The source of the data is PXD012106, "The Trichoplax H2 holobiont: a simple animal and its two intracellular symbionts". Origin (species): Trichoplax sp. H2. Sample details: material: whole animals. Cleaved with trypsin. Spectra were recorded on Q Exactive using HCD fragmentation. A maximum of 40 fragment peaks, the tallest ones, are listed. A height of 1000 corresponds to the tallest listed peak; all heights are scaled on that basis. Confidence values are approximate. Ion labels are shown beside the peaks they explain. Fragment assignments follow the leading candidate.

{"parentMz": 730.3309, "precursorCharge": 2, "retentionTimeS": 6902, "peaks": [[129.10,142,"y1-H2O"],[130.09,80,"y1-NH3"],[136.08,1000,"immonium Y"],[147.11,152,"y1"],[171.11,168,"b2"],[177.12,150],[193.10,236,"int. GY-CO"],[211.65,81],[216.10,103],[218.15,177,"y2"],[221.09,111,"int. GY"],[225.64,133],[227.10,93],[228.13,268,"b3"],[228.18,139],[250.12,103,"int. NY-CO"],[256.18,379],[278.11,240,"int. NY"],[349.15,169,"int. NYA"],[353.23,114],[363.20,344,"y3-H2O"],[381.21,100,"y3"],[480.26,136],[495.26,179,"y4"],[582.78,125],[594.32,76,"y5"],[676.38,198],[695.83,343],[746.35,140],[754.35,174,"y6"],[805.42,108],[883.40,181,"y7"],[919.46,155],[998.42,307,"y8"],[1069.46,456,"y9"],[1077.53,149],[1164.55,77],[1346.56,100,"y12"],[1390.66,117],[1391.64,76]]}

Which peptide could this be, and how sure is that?
LGGYADEC[+57.0215]VNYAK
Match confidence: 0.99